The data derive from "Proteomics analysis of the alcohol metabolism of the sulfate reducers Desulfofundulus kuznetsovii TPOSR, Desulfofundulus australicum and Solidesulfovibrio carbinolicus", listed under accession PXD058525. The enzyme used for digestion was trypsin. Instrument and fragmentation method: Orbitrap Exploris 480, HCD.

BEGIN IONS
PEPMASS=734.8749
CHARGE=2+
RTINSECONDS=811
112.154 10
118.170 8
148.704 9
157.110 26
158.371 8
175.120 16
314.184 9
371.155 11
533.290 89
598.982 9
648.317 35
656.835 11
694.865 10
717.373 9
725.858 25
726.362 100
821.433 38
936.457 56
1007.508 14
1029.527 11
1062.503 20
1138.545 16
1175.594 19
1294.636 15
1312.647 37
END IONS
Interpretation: RHILGEDDAMVGR (confidence 99%)
Modified residues: none; Error: +6.8 ppm; Explained intensity: 86%; Backbone bonds with an ion: 8 of 12; Protein match: Triosephosphate isomerase (tpiA, A0A4P6HK28); Protein positions: 101-113; Measured neutral mass: 1467.735 Da
Fragment annotation:
- y1, 175.120
- y5, 533.290
- y6, 648.317
- y10, 1062.503
- y11, 1175.594
- y12, 1312.647
- y12^2+, 656.835
- b7, 821.433
- b8, 936.457
- b9, 1007.508
- b10, 1138.545
- b12, 1294.636
- y1-18, 157.110
- y3-17, 314.184
- precursor-18^2+, 725.858
- precursor-17^2+, 726.362